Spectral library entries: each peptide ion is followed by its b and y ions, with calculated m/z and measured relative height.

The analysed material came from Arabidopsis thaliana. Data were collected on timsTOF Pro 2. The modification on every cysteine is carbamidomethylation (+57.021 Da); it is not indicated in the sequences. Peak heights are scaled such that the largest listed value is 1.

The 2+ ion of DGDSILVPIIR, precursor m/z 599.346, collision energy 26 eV
m/z 498.340 (I=0.91) [y4], m/z 597.408 (I=1.00) [y5], m/z 601.283 (I=0.44) [b6], m/z 710.492 (I=0.86) [y6], m/z 823.576 (I=0.24) [y7]

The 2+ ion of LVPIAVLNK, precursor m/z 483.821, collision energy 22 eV
m/z 374.240 (I=0.33) [y3], m/z 473.308 (I=0.47) [y4], m/z 494.334 (I=0.38) [b5], m/z 544.345 (I=0.78) [y5], m/z 657.429 (I=1.00) [y6], m/z 754.482 (I=0.36) [y7]

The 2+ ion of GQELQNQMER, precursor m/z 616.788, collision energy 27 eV
m/z 315.130 (I=0.55) [b3], m/z 428.214 (I=0.43) [b4], m/z 563.261 (I=0.78) [y4], m/z 677.304 (I=1.00) [y5], m/z 798.374 (I=0.83) [b7], m/z 805.362 (I=0.65) [y6],
m/z 918.446 (I=0.55) [y7], m/z 1047.489 (I=0.46) [y8]

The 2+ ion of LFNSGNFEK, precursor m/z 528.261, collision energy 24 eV
m/z 423.224 (I=0.58) [y3], m/z 537.267 (I=0.41) [y4], m/z 594.288 (I=0.10) [y5], m/z 681.320 (I=0.87) [y6], m/z 795.363 (I=1.00) [y7], m/z 942.432 (I=0.16) [y8]